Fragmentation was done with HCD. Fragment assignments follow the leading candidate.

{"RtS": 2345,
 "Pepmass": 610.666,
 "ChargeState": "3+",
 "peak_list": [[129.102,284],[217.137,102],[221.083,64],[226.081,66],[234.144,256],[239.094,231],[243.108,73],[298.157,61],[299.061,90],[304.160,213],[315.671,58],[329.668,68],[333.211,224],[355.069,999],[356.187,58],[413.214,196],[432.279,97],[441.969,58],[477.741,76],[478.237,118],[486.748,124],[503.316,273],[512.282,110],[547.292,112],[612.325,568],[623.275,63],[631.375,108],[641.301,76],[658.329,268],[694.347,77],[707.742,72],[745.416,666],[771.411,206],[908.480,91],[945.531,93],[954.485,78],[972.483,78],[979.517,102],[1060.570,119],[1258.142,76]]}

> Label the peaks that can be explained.
y2 234.14
y3 333.21
y4 432.28
y5 503.32
y6 631.38
y7 745.42
y9 945.53
b5 658.33
b5²⁺ 329.67
b6 771.41
b8 972.48
b8²⁺ 486.75
y1-H2O 129.10
b2-NH3 298.16
b5-NH3 641.30
b8-H2O²⁺ 477.74
b8-NH3²⁺ 478.24
internal NQ 243.11
internal NQAV 413.21

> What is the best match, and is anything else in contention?
KWTNQLNSLNQAVVSK
ID confidence: 0.99

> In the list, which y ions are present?
y2, y3, y4, y5, y6, y7 and y9.

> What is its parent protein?
COP9 signalosome complex subunit 2 (COPS2, P61201), residues 426 to 441.

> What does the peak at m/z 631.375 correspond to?
What appears at m/z 631.375 is y6, namely the last 6 residues (QAVVSK), charge 1+.

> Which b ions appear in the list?
b5, b6 and b8.